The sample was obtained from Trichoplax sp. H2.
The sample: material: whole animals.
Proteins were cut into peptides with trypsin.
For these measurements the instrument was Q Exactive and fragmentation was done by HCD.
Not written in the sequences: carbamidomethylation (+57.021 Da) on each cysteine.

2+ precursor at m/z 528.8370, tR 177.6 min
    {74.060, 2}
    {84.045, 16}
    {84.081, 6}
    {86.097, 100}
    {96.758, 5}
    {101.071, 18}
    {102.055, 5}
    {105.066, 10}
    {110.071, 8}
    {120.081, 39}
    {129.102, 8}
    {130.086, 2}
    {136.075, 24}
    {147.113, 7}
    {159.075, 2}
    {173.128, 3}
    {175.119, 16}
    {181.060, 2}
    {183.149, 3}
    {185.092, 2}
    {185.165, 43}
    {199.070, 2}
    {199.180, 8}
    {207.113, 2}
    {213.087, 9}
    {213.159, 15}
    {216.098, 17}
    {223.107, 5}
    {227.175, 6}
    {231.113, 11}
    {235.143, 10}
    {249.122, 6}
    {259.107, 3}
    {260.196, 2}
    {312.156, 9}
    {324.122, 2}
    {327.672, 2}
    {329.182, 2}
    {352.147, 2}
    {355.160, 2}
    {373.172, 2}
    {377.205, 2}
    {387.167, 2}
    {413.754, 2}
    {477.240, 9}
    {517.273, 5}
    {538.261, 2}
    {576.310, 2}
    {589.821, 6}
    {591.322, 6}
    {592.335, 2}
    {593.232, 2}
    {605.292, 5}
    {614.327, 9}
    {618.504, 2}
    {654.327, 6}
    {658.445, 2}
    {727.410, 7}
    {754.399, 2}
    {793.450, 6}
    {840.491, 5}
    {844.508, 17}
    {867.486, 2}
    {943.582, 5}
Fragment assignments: y1 at 147.113, y2 at 260.196, y6 at 658.445, y8 at 844.508, y9 at 943.582, b2 at 213.159, y1-H2O at 129.102, y1-NH3 at 130.086, y8-H2O^2+ at 413.754, a2 at 185.165, VGES internal at 373.172, immonium E-H2O at 84.045, immonium K-NH3 at 84.081, immonium L/I at 86.097, immonium E at 102.055
Peptide matches:
1. IVGESVVIIK	very high, 98%
Formula: C49H89N11O14 | Theoretical neutral mass: 1055.6590 Da | Precursor mass error: +0.4 ppm | Matched intensity: 43% | Cleavages seen: 5 of 9 | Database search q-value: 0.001 | From protein: AP-3 complex subunit beta (TRIADDRAFT_30877, B3S805) | Residues: 436-445 | Measured neutral mass: 1055.659 Da
Likely co-fragmented peptide: SQLIYYIR/2 at m/z 528.30, with y1 at 175.119, b2 at 216.098, b3 at 329.182, y4 at 614.327, y5 at 727.410, y6 at 840.491